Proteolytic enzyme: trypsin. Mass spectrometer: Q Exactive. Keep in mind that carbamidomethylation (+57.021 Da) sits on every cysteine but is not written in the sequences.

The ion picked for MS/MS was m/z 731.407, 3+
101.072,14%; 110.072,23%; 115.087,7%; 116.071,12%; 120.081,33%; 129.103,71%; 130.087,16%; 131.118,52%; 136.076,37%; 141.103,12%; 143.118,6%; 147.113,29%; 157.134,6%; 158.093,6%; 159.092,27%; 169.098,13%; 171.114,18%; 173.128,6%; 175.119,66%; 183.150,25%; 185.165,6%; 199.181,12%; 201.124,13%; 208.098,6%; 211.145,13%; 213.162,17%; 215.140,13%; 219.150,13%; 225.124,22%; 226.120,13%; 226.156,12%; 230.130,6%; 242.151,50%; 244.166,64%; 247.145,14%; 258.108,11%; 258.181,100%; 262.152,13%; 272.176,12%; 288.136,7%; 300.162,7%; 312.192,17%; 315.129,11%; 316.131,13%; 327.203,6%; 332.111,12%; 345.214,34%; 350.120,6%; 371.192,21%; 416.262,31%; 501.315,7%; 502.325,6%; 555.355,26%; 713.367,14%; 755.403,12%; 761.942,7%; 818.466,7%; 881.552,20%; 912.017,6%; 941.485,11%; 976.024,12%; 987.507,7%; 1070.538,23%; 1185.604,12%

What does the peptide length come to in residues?
19 amino acid residues.

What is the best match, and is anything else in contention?
LQEWIEAGRIDPTKPITPK - 0.99

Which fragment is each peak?
y1 at 147.113, y2 at 244.166, y3 at 345.214, y5 at 555.355, y8 at 881.552, y14(2+) at 761.942, y15(2+) at 818.466, y17(2+) at 976.024, b2 at 242.151, b3 at 371.192, b13(2+) at 755.403, y1-H2O at 129.103, y1-NH3 at 130.087, y2-H2O at 226.156, y3-H2O at 327.203, b2-NH3 at 225.124, int. EAG at 258.108, int. PIT at 312.192, imm Q at 101.072, imm W at 159.092

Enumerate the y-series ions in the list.
y1, y2, y3, y5, y8, y14, y15 and y17.

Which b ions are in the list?
b2, b3 and b13.

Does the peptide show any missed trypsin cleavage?
1 left uncut: after R9.